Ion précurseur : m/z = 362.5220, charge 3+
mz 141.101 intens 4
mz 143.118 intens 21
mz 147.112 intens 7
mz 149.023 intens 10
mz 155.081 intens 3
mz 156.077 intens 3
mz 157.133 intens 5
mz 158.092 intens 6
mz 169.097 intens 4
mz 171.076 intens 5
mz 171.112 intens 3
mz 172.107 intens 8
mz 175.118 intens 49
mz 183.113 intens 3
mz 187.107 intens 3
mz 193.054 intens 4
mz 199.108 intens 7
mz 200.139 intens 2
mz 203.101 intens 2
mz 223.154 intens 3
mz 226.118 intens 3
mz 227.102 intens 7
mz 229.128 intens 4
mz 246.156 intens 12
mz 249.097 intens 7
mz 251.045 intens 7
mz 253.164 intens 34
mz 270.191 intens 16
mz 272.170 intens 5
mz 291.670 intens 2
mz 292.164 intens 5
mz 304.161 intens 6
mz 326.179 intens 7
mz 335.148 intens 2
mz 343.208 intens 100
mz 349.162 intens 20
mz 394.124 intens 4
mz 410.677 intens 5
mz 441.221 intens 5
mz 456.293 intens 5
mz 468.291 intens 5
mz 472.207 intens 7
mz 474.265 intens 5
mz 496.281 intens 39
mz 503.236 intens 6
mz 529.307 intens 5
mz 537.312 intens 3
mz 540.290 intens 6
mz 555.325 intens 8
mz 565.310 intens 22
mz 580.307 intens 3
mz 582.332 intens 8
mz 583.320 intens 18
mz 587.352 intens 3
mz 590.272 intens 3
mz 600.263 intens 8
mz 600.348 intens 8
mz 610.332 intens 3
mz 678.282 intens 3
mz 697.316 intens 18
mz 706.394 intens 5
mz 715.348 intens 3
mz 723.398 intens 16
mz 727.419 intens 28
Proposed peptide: LRPESC(+57.02)PAR
Match probability: 0.99
Elemental formula: C44H76N16O14S
Intensity explained: 57%
Backbone bonds with an ion: 6 of 8
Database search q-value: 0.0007
Protein: Agrin (AGRN, O00468)
Residues: 344-352
Peak annotations:
343.21: y3
175.12: y1
496.28: b4
253.16: b2-NH3
565.31: b5-H2O
583.32: b5
270.19: b2
246.16: y2
172.11: y3++
555.33: a5
326.18: y3-NH3
199.11: PE-CO internal
227.10: PE internal
158.09: y1-NH3
503.24: y4
468.29: a4
292.16: b5++
141.10: PA-CO internal
169.10: PA internal
229.13: y2-NH3
590.27: y5

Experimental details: The biological material was derived from Homo sapiens. The sample: material: kidney glomeruli (laser-microdissected, FFPE biopsy); clinical group: membranous nephropathy. Protein cleavage by trypsin. Spectrometer: Q Exactive.